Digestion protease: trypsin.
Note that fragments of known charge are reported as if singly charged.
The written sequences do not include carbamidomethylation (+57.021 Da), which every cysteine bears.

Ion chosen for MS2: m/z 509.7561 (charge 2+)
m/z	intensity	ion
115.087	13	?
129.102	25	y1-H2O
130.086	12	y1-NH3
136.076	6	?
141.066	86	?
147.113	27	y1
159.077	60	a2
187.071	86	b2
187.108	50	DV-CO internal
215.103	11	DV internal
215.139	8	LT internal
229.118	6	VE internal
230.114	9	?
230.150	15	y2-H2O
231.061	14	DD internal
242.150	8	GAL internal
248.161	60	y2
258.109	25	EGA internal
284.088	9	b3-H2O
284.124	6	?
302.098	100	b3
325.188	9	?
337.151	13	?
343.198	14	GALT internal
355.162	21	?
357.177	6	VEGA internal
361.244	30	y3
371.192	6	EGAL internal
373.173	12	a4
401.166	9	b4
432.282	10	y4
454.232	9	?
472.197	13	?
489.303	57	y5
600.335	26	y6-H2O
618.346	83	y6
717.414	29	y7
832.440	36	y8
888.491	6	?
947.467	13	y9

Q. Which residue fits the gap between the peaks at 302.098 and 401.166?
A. For a gap of 99.068, the match is valine (V), with residue mass 99.068.

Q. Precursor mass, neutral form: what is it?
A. 1017.498 Da, obtained as 2 × (m/z − 1.00728).

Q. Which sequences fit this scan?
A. ADDVEGALTK - high

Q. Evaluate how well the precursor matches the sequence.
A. Error -0.2 ppm vs. calculated m/z 509.7562.

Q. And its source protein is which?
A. Histone acetyltransferase type B catalytic subunit (LOC118277976, A0A9R0EYU4, Spodoptera frugiperda), residues 88 to 97 (other genes whose proteins hold it: 2).